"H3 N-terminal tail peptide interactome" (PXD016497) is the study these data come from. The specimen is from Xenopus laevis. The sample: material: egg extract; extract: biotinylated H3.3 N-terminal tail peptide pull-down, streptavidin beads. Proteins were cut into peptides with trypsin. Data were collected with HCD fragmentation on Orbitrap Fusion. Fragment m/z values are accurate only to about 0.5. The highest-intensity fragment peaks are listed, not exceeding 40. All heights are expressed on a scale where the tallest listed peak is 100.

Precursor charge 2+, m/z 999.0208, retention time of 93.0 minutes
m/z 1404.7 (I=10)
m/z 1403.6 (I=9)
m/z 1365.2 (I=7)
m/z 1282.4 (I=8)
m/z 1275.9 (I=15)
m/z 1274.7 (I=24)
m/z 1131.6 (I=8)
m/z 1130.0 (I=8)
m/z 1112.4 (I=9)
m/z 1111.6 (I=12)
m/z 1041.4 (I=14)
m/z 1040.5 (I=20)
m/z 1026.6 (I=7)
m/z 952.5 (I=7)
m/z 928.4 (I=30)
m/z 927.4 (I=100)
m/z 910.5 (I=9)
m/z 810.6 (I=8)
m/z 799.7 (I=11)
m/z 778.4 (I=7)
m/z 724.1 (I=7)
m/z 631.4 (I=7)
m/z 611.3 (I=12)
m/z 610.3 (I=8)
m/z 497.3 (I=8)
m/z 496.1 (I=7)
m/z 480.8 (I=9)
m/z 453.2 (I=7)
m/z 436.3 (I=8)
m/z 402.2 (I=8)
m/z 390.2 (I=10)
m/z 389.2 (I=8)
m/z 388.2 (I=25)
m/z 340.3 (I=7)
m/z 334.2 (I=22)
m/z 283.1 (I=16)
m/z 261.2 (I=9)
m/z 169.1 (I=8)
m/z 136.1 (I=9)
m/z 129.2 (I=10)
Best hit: GYIFLEYALPAQAQDAVK (0.90)
PTMs: none | Formula: C94H141N21O27 | Calculated mass: 1996.0306 Da | Precursor mass error: -1.8 ppm | Backbone bonds with an ion: 7 of 17 | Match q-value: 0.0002 | From protein: Eukaryotic translation initiation factor 3 subunit B (eif3b, Q569Z1) | Stretches of unproven order: G1-I3, F4-L5, P10-Q12, A13-K18
What each peak is:
631.4,y(6)
927.4,y(9)
1040.5,y(10)
1111.6,y(11)
1274.7,y(12)
1403.6,y(13)
334.2,b(3)
453.2,a(4)
136.1,Y immonium
928.4,y(9) M+1
1041.4,y(10) M+1
1112.4,y(11) M+1
1275.9,y(12) M+1